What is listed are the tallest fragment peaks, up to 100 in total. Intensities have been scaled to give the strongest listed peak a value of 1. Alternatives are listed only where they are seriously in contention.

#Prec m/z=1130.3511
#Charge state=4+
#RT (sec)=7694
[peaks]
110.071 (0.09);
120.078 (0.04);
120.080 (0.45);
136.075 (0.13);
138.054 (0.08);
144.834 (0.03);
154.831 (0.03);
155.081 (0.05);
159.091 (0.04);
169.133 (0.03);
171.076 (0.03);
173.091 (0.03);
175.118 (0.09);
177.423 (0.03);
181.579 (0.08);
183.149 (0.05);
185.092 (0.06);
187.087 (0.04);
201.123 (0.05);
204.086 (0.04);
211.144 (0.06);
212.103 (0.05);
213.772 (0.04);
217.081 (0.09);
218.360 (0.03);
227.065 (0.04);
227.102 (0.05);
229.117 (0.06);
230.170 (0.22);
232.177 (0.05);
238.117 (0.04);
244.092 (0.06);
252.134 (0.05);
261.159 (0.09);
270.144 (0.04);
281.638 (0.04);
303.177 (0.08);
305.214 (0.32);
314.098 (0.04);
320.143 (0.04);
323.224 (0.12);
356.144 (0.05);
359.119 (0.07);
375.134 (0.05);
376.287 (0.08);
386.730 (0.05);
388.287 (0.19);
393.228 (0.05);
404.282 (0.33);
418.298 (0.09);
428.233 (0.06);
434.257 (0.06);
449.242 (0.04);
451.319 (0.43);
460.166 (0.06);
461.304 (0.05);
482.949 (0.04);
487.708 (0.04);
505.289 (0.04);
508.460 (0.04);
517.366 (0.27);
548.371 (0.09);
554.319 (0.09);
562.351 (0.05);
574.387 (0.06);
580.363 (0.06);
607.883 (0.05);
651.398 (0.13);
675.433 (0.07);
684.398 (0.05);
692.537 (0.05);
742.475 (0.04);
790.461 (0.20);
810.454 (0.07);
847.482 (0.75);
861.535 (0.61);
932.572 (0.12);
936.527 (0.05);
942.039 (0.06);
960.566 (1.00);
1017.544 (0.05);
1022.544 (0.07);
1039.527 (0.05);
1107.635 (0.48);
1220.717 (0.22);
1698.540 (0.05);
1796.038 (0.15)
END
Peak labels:
451.319,y1
580.363,y2
651.398,y3
861.535,y5
1796.038,y10
942.039,y11²⁺
404.282,b1
517.366,b2
574.387,b3
675.433,b4
790.461,b5
847.482,b6
960.566,b7
1107.635,b8
1220.717,b9
562.351,y2-H2O
376.287,a1
932.572,a7
183.149,internal PI-CO
185.092,internal SP
201.123,internal SL
211.144,internal PI
217.081,internal TD
227.102,internal PE
229.117,internal LD
244.092,internal DQ
261.159,internal LF
356.144,internal PEE
359.119,internal DQD
375.134,internal QDM
460.166,internal DTDQ
120.080,imm. F
136.075,imm. Y
305.214,whole tag
First choice: [TMTpro]-VLGTDGLFLFSSLDTDQDMYISPEEFK[TMTpro]PIAEK[TMTpro]
Match confidence: fairly confident, 90%
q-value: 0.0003
Species: Mus musculus

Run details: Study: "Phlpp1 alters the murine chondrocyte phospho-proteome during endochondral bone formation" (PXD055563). The sample originates from Mus musculus. Sample conditions: material: chondrocytes; extract: total protein (unenriched); fraction: 09. The peptides result from digestion with trypsin. The measurements were made on Orbitrap Fusion Lumos.